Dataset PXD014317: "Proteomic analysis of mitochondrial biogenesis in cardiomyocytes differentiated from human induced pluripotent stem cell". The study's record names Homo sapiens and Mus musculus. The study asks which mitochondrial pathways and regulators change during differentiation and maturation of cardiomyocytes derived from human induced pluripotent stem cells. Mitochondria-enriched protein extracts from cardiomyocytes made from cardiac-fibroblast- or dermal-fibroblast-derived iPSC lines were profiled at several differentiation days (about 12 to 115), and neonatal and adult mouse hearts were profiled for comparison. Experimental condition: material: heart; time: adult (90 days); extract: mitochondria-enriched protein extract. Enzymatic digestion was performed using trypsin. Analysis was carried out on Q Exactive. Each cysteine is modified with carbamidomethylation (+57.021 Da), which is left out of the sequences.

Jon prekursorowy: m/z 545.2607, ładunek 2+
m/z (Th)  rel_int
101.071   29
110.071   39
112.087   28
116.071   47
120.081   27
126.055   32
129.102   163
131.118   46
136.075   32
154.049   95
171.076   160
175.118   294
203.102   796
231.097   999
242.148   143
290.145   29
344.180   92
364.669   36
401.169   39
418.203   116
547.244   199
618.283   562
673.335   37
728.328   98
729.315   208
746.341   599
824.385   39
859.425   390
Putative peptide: ETLEAQNER
Confidence in the match: fairly confident, 95%
Other candidates: none
Modified residues: none; Calculated monoisotopic mass: 1088.5098 Da; Precursor error: -2.7 ppm; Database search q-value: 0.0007; Source protein: Leucine-rich repeat- and IQ domain-containing protein 1 (Lrriq1, Q0P5X1); Residues: 195-203; Order not shown by the fragments: E1-T2, E4-Q6, N7-E8
Labelled peaks: 175.118 [y1], 418.203 [y3], 746.341 [y6], 859.425 [y7], 231.097 [b2], 344.180 [b3], 728.328 [y6-H2O], 729.315 [y6-NH3], 364.669 [y6-H2O^2], 203.102 [a2], 101.071 [immonium Q], 112.087 [immonium R-NH3]